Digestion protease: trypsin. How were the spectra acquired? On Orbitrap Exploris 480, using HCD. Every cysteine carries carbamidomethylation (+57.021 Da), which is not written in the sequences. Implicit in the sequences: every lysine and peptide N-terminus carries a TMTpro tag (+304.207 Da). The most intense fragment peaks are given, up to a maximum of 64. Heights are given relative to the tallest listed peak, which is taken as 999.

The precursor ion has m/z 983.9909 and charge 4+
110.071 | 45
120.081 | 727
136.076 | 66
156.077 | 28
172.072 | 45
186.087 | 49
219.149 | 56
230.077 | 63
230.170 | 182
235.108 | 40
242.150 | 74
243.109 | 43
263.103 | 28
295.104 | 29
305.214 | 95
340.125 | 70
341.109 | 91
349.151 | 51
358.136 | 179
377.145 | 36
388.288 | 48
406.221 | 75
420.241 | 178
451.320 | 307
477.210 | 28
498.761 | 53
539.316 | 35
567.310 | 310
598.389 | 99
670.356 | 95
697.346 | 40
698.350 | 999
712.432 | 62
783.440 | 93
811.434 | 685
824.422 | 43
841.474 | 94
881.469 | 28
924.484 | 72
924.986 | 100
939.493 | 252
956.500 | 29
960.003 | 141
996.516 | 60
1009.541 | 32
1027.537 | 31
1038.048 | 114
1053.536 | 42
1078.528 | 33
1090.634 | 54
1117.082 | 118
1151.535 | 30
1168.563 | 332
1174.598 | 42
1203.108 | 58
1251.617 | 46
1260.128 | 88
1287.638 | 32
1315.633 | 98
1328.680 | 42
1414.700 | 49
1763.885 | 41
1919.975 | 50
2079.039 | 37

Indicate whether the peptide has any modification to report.
No modifications to list.

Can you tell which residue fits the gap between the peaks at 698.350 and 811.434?
The spacing comes out at 113.084. That corresponds to leucine or isoleucine (L/I), residue mass 113.084.

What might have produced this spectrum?
DFMIQGGDFVNGDGTGVASIYRGPFADENFK 0.99

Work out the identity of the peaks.
698.350 → b3
120.081 → imm. F
811.434 → b4
1168.563 → b8
567.310 → b2
451.320 → y1
939.493 → b5
358.136 → internal QGGD
420.241 → b1
960.003 → y14^2
1117.082 → y18^2
1038.048 → y16^2
924.986 → y13^2 iso1
598.389 → y2
1315.633 → b9
670.356 → a3
305.214 → intact tag
841.474 → y4
783.440 → a4
1260.128 → y21^2
242.150 → internal IQ
924.484 → y13^2
136.076 → imm. Y
230.077 → internal GGD
712.432 → y3
996.516 → b6
1203.108 → y20^2
1414.700 → b10
186.087 → internal QG
1251.617 → y21-17^2
172.072 → internal NG
243.109 → internal QGG
824.422 → y11^2
1053.536 → b7
1328.680 → y9
1174.598 → y7
235.108 → internal DF-28
377.145 → internal GGDF
539.316 → a2
1009.541 → y15^2
1287.638 → a9
1027.537 → y6
1151.535 → b8-17
956.500 → y5
263.103 → internal DF

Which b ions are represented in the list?
b1, b2, b3, b4, b5, b6, b7, b8, b9 and b10.